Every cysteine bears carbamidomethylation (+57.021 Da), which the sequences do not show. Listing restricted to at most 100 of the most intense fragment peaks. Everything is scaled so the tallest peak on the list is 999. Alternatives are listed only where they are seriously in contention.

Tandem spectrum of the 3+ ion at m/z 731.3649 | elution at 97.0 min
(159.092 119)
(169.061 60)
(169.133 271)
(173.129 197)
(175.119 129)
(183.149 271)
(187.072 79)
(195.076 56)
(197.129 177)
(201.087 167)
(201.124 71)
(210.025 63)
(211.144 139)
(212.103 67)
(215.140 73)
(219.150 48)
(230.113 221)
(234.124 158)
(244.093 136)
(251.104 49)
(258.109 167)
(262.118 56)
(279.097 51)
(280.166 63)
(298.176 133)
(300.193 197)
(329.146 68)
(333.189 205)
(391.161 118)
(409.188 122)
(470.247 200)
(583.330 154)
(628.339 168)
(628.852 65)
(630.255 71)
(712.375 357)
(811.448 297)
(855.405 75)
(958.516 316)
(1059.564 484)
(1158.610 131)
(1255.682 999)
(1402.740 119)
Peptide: AAEGAENFFPVTFVELHGTR
Match confidence: firm, 99%
Modifications: none
Molecular formula: C100H146N26O30
Calculated mass: 2191.0698 Da
Mass error: +1.4 ppm
Share of listed intensity explained: 78%
Backbone bonds with an ion: 12 of 19
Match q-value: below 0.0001
Neutral mass: 2191.073 Da
Identified fragments: int EG-H2O at 169.061, int PV-CO at 169.133, int VT-CO at 173.129, y1+ at 175.119, int EG at 187.072, int PV at 197.129, int AE at 201.087, int VT at 201.124, int NF-CO at 234.124, int EN at 244.093, int AEG at 258.109, int NF at 262.118, int PVT-H2O at 280.166, int PVT at 298.176, b4+ at 329.146, y3+ at 333.189, int ENF at 391.161, int NFF at 409.188, y4+ at 470.247, y5+ at 583.330, y11++ at 628.339, y6+ at 712.375, y7+ at 811.448, y8+ at 958.516, y9+ at 1059.564, y10+ at 1158.610, y11+ at 1255.682, y12+ at 1402.740

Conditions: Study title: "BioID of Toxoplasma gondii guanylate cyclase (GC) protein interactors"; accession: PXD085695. The sample analysed here came from Toxoplasma gondii RH. Experimental condition: strain: RH; material: tachyzoites (purified from human foreskin fibroblasts); treatment: biotin 160 µM; time: 18 h; medium: D10 medium on human foreskin fibroblasts; extract: streptavidin pull-down of biotinylated proteins, on-bead trypsin digest. Proteins were cut into peptides with trypsin. Recorded on Q Exactive.